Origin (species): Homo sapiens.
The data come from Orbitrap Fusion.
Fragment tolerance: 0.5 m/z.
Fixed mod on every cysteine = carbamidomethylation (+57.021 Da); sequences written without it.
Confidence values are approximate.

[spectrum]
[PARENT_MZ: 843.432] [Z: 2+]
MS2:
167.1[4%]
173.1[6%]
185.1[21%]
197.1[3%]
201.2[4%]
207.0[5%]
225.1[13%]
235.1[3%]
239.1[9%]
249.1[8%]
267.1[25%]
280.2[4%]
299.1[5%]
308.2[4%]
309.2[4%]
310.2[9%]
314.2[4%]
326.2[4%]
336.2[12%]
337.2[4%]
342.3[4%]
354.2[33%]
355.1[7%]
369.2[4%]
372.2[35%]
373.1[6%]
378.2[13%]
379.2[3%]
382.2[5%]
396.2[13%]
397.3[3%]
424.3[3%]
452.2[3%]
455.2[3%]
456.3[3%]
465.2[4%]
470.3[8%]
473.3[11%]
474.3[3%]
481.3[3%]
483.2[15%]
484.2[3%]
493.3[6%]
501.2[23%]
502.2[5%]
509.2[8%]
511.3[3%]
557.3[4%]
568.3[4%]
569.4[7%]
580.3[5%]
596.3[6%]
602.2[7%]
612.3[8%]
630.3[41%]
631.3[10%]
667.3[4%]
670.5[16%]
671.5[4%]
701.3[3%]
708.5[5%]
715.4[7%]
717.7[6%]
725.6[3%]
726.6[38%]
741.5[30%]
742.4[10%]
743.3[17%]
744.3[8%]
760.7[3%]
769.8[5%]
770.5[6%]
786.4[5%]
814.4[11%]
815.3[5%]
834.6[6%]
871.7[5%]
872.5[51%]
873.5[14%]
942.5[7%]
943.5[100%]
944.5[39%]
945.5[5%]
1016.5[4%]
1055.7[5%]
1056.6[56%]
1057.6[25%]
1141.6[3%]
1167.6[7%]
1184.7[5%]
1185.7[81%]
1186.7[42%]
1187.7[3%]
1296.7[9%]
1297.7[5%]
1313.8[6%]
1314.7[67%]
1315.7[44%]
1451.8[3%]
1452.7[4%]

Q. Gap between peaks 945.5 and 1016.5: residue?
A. The peaks are 71.0 apart, matching alanine (A) with residue mass 71.0.

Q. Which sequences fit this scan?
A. FSHEEIAMATVTALR[Label:13C(6)15N(4)] (prob. 99%)

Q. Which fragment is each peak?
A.
167.1 y1-H2O
185.1 y1
207.0 a2
235.1 b2
280.2 y2-H2O
354.2 b3-H2O
355.1 b3-H2O isotope
369.2 y3
372.2 b3
373.1 b3 isotope
452.2 y4-H2O
470.3 y4
473.3 a4 or b8++
483.2 b4-H2O
501.2 b4
502.2 b4 isotope
569.4 y5
602.2 a5
612.3 b5-H2O
630.3 b5
631.3 b5 isotope
670.5 y6
671.5 y6 isotope
715.4 a6
726.6 y13++
741.5 y7
742.4 y7 isotope
743.3 b6
744.3 b6 isotope
786.4 a7
814.4 b7
815.3 b7 isotope
872.5 y8
873.5 y8 isotope
943.5 y9
944.5 y9 isotope
945.5 b8
1016.5 b9
1056.6 y10
1057.6 y10 isotope
1167.6 y11-H2O
1185.7 y11
1186.7 y11 isotope
1296.7 y12-H2O
1314.7 y12
1315.7 y12 isotope
1451.8 y13

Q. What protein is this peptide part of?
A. Fructose-bisphosphate aldolase A (ALDOA, P04075), residues 244 to 258.

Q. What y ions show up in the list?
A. y1, y3, y4, y5, y6, y7, y8, y9, y10, y11, y12 and y13.